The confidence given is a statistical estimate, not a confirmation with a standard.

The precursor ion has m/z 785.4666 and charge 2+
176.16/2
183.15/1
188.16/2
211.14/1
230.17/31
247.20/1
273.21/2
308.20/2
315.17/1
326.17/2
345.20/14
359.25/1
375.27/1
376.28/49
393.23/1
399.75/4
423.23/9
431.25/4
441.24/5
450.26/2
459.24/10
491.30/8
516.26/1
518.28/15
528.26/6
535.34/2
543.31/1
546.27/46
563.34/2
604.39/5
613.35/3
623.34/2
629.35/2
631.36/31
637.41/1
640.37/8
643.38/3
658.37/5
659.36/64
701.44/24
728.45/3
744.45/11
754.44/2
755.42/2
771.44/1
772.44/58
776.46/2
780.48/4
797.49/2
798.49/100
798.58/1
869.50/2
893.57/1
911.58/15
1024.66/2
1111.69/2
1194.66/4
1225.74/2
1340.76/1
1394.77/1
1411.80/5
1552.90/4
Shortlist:
* [TMT6plex]-DNSILPPLDK[TMT6plex]	0.99
Modified residues: a TMT 6/10/11-plex tag on the N-terminus and a TMT 6/10/11-plex tag on K10; Elemental formula: C65[13C]8H122N14[15N]2O21; Theoretical neutral mass: 1568.9180 Da; Mass error: +0.4 ppm; Intensity explained: 89%; Bonds covered: 9 of 9; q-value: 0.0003; Source protein: Tight junction protein 1 (TJP1, O97758); Location: 1679-1688; Protein's organism: Canis lupus; Measured neutral mass: 1568.919 Da; Order not shown by the fragments: none
Peak assignments:
376.28 y1
491.30 y2
604.39 y3
701.44 y4
798.49 y5
399.75 y5++
911.58 y6
1024.66 y7
1111.69 y8
1225.74 y9
345.20 b1
459.24 b2
546.27 b3
659.36 b4
772.44 b5
869.50 b6
1194.66 b9
359.25 y1-NH3
780.48 y5-H2O
893.57 y6-H2O
528.26 b3-H2O
754.44 b5-H2O
755.42 b5-NH3
431.25 a2
518.28 a3
631.36 a4
744.45 a5
776.46 precursor-H2O++
183.15 LP-CO internal
211.14 LP internal
308.20 LPP internal
315.17 NSI internal
326.17 PLD internal
423.23 PPLD internal
230.17 cleaved tag

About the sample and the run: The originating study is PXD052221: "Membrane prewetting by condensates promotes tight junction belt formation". Sample source (organism): Canis lupus familiaris. Digestion of the proteins employed trypsin. The data come from Orbitrap Fusion Lumos.